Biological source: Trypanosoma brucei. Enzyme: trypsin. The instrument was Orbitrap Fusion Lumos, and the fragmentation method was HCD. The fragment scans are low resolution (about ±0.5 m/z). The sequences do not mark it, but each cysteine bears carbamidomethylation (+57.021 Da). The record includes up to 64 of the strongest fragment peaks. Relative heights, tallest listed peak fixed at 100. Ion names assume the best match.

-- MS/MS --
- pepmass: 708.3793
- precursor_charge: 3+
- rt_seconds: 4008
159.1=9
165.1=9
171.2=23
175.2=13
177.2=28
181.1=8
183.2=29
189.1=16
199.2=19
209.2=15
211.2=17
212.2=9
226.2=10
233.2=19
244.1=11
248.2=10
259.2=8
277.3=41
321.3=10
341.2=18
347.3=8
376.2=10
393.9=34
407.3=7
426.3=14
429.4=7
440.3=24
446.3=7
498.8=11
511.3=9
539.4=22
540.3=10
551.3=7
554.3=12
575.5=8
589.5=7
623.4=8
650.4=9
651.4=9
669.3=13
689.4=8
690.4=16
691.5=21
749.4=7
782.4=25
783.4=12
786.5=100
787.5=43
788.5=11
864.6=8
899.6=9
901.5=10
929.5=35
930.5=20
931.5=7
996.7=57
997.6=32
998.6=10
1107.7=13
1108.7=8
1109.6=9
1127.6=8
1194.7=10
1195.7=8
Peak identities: b2-H2O at 226.2; b2 at 244.1; y2 at 248.2; y3 at 347.3; y7^2 at 393.9; b3 at 407.3; y4-NH3 at 429.4; y4 at 446.3; y9^2 at 498.8; b4 at 554.3; y5 at 575.5; b5-H2O at 651.4; b5 at 669.3; y6 at 689.4; b6 at 782.4; b6 iso1 at 783.4; y7 at 786.5; y7 iso1 at 787.5; y8 at 899.6; b7 at 929.5; b7 iso1 at 930.5; y9 at 996.7; y9 iso1 at 997.6; b9 at 1127.6; y11 at 1194.7; y11 iso1 at 1195.7
Top candidate: DKYFDLFPTPLPNEVVTK
Confidence in the match: very high
Monoisotopic mass: 2122.0987 Da; Mass error: +8.2 ppm; Matched intensity: 49%; Cleavages seen: 14 of 17; Source protein: RNA-editing complex protein nuclease, putative KREPB1 (KREPB1, Q4GZ50); Protein's organism: Trypanosoma brucei; Precursor neutral mass: 2122.116 Da; Order not fixed by the main ion series: D1-K2, P8-T9, T17-K18